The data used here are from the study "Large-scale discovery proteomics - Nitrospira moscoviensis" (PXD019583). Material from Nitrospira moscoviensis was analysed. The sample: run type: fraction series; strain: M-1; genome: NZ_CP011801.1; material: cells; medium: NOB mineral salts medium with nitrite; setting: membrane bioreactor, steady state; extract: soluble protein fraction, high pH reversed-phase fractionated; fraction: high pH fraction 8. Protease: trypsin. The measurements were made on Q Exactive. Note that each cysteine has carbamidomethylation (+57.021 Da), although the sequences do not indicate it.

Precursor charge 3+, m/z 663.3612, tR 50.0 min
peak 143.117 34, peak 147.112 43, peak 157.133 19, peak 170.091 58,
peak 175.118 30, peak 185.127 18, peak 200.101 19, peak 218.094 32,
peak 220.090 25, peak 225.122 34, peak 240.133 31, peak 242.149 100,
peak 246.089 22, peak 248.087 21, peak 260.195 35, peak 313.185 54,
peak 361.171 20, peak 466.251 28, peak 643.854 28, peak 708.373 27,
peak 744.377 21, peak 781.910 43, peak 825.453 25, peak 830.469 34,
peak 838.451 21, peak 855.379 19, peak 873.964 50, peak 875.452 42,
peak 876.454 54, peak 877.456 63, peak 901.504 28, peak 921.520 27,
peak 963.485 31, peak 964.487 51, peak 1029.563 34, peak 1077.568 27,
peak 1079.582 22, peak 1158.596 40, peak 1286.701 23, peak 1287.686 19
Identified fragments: 147.112 = y_1; 260.195 = y_2; 901.504 = y_8; 1029.563 = y_9; 1286.701 = y_11; 643.854 = y_11²⁺; 708.373 = y_12²⁺; 781.910 = y_13²⁺; 838.451 = y_14²⁺; 873.964 = y_15²⁺; 242.149 = b_2; 313.185 = b_3; 830.469 = b_7; 1158.596 = b_10; 225.122 = b_2-NH3; 157.133 = internal AL-CO; 185.127 = internal AL; 200.101 = internal QA
First choice: LQALFEKEQAGVREEIK 99%
PTMs: none; Protein: Uncharacterized protein (NITMOv2_1108, A0A0K2G9K5); Taxon: Nitrospira moscoviensis; Neutral mass: 1987.062 Da; Stretches of unproven order: L1-Q2, G11-E15